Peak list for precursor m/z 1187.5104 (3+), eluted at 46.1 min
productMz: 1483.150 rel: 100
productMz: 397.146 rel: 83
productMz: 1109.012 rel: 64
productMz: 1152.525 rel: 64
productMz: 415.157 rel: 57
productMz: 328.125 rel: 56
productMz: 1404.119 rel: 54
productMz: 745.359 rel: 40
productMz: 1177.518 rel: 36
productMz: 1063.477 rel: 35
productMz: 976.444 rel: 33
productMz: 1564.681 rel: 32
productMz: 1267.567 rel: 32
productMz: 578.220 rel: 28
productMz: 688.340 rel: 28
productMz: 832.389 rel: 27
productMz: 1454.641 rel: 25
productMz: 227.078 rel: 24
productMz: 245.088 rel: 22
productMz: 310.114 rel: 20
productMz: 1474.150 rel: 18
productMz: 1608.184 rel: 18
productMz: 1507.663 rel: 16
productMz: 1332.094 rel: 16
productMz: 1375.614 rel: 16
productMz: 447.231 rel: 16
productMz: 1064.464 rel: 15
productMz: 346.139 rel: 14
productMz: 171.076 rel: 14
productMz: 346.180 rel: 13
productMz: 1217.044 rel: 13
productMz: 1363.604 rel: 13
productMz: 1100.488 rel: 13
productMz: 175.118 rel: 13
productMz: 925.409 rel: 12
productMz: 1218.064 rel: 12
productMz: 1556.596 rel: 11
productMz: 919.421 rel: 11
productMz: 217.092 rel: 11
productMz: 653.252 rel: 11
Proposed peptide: [+43.0058]-GGSTSYGTGSETESPRNPSSAGSWNSGSSGPGSTGNR [probable]
Precursor mass error: +0.7 ppm; Explained intensity: 86%; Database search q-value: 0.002; Neutral mass: 3559.509 Da; Order not shown by the fragments: G1-S3, P15-N17, P18-A21, G22-S23, P31-S33, G35-N36
Assigned peaks: 175.118 y1, 217.092 a3, 227.078 b3-H2O, 245.088 b3, 328.125 b4-H2O, 346.139 b4, 346.180 y3, 415.157 b5-H2O, 447.231 y4, 578.220 b6-H2O, 653.252 b7, 688.340 y7, 745.359 y8, 832.389 y9, 919.421 y10, 925.409 y20++, 976.444 y11, 1063.477 y12, 1100.488 y23-NH3++, 1109.012 y23++, 1152.525 y24++, 1177.518 y13, 1217.044 y25++, 1267.567 y26++, 1332.094 y27++, 1363.604 y14, 1375.614 y28++, 1404.119 y29++, 1454.641 y30++, 1474.150 y31-H2O++, 1483.150 y31++, 1507.663 y16, 1564.681 y32++, 1608.184 b34++

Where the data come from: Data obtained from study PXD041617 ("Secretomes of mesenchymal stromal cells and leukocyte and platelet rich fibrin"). Species sampled: Homo sapiens. The sample: material: L-PRF conditioned medium; extract: conditioned medium, 3 kDa ultrafiltration. The peptides come from proteins digested with trypsin. MS instrument: LTQ Orbitrap Elite | fragmentation: HCD.